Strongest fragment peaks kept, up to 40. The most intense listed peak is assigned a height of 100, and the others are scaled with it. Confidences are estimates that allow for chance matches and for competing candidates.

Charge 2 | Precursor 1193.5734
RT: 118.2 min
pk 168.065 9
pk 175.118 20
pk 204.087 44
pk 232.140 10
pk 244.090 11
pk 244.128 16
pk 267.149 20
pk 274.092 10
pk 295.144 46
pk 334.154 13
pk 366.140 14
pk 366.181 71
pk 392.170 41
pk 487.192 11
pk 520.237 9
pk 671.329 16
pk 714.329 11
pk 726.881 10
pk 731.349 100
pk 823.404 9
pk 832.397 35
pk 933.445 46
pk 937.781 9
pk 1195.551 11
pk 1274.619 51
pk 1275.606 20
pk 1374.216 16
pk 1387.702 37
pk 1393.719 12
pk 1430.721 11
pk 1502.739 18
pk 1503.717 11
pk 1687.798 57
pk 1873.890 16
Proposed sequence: FFAFWGQDINNLTTPLEC[Carbamidomethyl]GR
Reliability: 99%
Theoretical neutral mass: 2385.1212 Da
Precursor error: +4.6 ppm
Intensity explained: 73%
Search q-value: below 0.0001
Source protein: Pyruvate dehydrogenase phosphatase regulatory subunit, mitochondrial (PDPR, Q8NCN5)
Organism: Homo sapiens
Labelled peaks: y6 731.349, b3 366.181, y15 1687.798, y11 1274.619, y8 933.445, b2 295.144, y3 392.170, y12 1387.702, y7 832.397, y1 175.118, a2 267.149, y13 1502.739, y16 1873.890, internal FW 334.154, y6-NH3 714.329, internal WGQD 487.192, internal QD 244.090, y2 232.140

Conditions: Sample organism: Homo sapiens. The protease here was trypsin. The measurements used Q Exactive as the mass spectrometer and HCD for fragmentation.